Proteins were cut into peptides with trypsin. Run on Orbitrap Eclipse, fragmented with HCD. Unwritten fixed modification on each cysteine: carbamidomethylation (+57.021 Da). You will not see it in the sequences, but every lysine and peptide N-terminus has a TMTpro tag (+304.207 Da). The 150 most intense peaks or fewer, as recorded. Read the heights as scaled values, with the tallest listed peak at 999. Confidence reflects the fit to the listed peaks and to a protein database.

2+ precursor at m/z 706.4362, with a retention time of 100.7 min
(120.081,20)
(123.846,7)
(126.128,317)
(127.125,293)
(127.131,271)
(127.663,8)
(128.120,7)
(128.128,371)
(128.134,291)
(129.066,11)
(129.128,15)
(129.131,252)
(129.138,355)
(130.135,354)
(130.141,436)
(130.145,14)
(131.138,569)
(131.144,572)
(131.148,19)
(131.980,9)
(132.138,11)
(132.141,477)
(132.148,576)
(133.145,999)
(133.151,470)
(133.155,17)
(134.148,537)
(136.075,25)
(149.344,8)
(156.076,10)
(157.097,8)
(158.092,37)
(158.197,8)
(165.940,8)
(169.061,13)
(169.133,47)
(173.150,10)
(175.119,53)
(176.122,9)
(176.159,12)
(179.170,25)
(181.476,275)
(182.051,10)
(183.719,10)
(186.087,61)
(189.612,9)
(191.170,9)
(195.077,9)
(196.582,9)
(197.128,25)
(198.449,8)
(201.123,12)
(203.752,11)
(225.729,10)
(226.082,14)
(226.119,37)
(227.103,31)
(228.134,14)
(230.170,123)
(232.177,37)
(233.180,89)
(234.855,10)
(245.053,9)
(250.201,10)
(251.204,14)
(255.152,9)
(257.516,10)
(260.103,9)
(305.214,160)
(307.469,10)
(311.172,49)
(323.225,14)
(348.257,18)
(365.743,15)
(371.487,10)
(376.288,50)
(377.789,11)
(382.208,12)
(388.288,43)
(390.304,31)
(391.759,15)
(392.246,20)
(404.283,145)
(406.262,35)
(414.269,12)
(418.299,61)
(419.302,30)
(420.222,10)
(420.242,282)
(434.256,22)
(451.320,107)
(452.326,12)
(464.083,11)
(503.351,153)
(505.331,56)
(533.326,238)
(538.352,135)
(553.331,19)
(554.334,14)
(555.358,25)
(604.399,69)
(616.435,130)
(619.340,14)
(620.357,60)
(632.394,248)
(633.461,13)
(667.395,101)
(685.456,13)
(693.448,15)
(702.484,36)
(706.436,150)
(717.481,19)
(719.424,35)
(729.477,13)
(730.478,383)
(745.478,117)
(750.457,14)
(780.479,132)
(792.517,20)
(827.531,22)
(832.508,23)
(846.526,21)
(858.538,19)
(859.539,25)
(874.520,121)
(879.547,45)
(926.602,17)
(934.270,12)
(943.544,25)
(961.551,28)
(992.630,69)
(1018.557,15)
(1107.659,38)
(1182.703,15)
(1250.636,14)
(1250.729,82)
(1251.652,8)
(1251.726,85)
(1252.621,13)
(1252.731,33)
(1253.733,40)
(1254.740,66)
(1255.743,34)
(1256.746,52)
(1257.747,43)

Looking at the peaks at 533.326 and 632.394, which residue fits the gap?
The residue matching the gap of 99.068 is valine (V), residue mass 99.068.

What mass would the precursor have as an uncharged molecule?
It comes to 1410.858 Da, via (m/z − 1.00728) × 2.

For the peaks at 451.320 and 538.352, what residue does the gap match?
Gap of 87.032 observed, consistent with residue mass 87.032 for serine (S).

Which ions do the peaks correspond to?
451.320 y1+ | 538.352 y2+ | 667.395 y3+ | 780.479 y4+ | 879.547 y5+ | 992.630 y6+ | 420.242 b1+ | 533.326 b2+ | 632.394 b3+ | 745.478 b4+ | 874.520 b5+ | 961.551 b6+ | 943.544 b6-H2O+ | 392.246 a1+ | 505.331 a2+ | 604.399 a3+ | 717.481 a4+ | 846.526 a5+ | 706.436 precursor++ | 305.214 intact tag | 126.128 reporter | 127.125 reporter | 127.131 reporter | 128.128 reporter | 128.134 reporter | 129.128 reporter | 129.131 reporter | 129.138 reporter | 130.135 reporter | 130.141 reporter | 130.145 reporter | 131.138 reporter | 131.144 reporter | 131.148 reporter | 132.138 reporter | 132.141 reporter | 132.148 reporter | 133.145 reporter | 133.151 reporter | 133.155 reporter | 134.148 reporter | 452.326 y1+ isotope

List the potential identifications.
DLVLESK
Confidence: 0.99
Competing matches: none

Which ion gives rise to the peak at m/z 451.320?
The identity of the m/z 451.320 peak is y1+: the last residue (K), charge 1+.